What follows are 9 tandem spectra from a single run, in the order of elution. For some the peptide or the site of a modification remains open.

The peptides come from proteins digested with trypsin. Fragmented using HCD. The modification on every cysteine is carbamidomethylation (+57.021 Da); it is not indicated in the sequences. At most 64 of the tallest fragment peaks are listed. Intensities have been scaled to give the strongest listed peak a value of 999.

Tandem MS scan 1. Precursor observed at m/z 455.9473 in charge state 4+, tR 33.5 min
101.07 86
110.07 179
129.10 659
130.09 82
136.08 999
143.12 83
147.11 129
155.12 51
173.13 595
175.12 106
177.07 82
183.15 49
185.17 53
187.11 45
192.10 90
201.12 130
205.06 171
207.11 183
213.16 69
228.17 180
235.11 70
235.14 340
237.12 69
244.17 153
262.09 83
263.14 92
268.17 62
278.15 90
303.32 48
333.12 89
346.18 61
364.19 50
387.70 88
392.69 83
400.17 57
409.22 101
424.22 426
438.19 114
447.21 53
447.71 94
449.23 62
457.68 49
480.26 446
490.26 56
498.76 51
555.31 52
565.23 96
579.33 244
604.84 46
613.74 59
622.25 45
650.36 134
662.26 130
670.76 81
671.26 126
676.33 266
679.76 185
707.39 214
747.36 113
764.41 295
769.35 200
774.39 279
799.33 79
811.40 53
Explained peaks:
147.11 → y1 +K
278.15 → y2 +M
438.19 → y3 +C
799.33 → y6 +HSH
400.17 → y6^2
457.68 → y7^2 +D
565.23 → y9^2 +SQ
622.25 → y10^2 +N
679.76 → y11^2 +D
263.14 → b2 +VY
364.19 → b3 +T
129.10 → y1-H2O
130.09 → y1-NH3
613.74 → y10-NH3^2
670.76 → y11-H2O^2
671.26 → y11-NH3^2
346.18 → b3-H2O
235.14 → a2
101.07 → Imm-Q
110.07 → Imm-H
136.08 → Imm-Y
Likeliest peptide: VYTVDNSQDHSHCMK (99%)
Intensity explained: 38%

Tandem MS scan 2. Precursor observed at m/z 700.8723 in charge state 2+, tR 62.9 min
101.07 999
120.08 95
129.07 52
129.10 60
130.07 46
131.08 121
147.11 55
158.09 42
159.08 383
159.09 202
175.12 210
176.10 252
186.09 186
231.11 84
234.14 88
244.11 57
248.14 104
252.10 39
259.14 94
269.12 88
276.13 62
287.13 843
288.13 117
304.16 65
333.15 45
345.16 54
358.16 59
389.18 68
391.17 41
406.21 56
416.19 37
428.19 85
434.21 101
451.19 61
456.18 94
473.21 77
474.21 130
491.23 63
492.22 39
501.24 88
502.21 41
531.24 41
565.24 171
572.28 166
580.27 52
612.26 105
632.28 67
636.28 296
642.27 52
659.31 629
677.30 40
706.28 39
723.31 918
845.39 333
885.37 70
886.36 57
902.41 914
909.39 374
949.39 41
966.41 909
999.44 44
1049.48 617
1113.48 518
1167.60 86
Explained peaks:
147.11 → y1 +K
234.14 → y2 +S
1167.60 → b10
129.10 → y1-H2O
Likeliest peptide: SRPLNEILEDSK (45%)

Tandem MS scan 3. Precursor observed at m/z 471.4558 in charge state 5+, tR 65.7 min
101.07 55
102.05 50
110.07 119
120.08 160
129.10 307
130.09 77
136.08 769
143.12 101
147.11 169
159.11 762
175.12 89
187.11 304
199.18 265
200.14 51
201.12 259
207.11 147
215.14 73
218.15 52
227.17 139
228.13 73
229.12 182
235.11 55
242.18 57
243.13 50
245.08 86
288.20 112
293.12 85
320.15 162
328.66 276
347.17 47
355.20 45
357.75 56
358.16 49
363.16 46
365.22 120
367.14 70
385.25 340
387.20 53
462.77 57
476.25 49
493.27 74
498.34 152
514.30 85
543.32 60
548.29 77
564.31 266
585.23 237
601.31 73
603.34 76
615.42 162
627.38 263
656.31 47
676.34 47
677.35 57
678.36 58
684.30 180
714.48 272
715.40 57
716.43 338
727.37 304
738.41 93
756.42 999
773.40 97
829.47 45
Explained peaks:
175.12 → y1 +R
288.20 → y2 +L
548.29 → y4 +ME
676.34 → y5 +Q
773.40 → y6 +P
387.20 → y6^2
101.07 → Imm-Q
102.05 → Imm-E
110.07 → Imm-H
Likeliest peptide: VKPTVNQVETHPHLPQMELR (90%)
Intensity explained: 7%

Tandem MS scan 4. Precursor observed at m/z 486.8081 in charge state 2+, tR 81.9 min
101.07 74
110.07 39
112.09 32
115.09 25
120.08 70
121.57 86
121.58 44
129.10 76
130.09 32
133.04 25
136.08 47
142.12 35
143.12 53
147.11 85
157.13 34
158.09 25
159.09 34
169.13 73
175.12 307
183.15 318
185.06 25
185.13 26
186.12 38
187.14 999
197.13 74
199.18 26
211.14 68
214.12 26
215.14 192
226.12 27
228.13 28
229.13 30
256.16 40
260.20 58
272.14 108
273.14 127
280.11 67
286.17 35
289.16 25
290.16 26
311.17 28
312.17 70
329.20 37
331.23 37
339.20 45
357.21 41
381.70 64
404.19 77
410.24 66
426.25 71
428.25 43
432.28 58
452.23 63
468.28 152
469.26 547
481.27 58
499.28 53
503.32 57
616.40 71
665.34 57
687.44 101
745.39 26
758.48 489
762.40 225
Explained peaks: -
Likeliest peptide: unassigned

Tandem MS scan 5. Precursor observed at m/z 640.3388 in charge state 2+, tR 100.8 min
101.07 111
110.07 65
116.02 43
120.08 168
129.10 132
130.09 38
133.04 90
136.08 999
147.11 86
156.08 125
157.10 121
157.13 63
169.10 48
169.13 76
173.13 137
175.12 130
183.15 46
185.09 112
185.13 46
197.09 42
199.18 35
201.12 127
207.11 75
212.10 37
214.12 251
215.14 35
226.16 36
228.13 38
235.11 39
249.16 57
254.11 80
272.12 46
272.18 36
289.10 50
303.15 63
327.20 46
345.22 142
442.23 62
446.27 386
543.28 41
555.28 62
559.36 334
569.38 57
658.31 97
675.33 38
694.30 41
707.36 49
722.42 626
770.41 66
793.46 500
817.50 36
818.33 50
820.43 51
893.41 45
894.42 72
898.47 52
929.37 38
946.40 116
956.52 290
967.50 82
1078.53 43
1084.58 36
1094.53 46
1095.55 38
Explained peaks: -
Likeliest peptide: no peptide assigned

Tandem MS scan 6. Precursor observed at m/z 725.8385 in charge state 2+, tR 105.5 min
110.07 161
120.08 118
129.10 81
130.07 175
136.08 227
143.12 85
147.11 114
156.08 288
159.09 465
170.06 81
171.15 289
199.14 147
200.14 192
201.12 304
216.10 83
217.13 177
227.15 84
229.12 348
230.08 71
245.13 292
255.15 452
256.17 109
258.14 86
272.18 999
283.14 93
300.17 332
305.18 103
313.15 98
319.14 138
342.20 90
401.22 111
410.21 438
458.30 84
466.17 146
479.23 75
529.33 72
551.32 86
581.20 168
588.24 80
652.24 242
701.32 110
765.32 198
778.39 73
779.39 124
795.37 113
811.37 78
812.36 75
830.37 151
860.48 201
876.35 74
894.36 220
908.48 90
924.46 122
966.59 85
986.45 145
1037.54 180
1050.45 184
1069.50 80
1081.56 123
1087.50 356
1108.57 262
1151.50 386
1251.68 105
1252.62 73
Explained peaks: -
Likeliest peptide: not identified

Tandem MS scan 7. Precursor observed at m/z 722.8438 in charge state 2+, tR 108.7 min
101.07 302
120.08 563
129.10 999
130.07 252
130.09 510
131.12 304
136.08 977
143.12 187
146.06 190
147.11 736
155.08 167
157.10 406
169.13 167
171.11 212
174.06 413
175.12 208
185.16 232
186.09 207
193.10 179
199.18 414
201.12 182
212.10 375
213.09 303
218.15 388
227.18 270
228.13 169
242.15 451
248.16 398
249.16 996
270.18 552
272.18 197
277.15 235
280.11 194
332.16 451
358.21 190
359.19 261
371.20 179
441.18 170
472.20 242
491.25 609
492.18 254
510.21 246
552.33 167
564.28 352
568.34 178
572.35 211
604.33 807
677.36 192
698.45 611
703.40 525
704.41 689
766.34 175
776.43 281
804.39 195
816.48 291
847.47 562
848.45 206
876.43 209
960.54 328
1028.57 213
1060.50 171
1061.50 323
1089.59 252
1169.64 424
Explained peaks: -
Likeliest peptide: no reliable match

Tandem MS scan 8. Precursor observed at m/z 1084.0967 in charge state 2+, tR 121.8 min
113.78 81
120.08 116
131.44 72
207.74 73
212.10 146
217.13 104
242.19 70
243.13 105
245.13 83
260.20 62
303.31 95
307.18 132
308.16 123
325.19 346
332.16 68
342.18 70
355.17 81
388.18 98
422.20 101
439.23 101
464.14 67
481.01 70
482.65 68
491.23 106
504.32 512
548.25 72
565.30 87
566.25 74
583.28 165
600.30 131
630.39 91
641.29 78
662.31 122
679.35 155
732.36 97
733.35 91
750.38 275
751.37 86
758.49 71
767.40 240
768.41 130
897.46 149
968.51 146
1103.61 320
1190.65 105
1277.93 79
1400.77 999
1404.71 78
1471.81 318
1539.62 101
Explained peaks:
260.20 → y2 +LK
504.32 → y4 +PF
1103.61 → y10
1190.65 → y11 +S
1400.77 → y13 +PL
1471.81 → y14 +A
212.10 → b2 +NP
325.19 → b3 +L
439.23 → b4 +N
583.28 → b6 +SG
767.40 → b8 +LA
242.19 → y2-H2O
307.18 → b3-H2O
308.16 → b3-NH3
422.20 → b4-NH3
566.25 → b6-NH3
679.35 → b7-NH3
750.38 → b8-NH3
217.13 → int PF-CO
245.13 → int PF
600.30 → int PSTSNI
120.08 → Imm-F
Likeliest peptide: NPLNSGLAPLSPSTSNIPFLK (99%)
Intensity explained: 65%

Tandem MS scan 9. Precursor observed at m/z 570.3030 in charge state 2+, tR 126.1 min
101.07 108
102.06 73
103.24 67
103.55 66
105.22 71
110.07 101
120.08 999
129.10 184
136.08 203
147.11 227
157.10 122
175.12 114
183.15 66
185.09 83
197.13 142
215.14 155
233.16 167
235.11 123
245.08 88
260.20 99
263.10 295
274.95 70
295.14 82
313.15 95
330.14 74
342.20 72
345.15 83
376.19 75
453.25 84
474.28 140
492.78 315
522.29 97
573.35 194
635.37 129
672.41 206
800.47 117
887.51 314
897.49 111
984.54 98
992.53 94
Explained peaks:
147.11 → y1 +K
260.20 → y2 +L
522.29 → y4 +DF
635.37 → y5 +L
992.53 → y8 +DEL
263.10 → b2 +FD
129.10 → y1-H2O
235.11 → a2
342.20 → int LLD
376.19 → int LDF
102.06 → Imm-E
120.08 → Imm-F
Likeliest peptide: FDELLDFLK (90%)
Intensity explained: 41%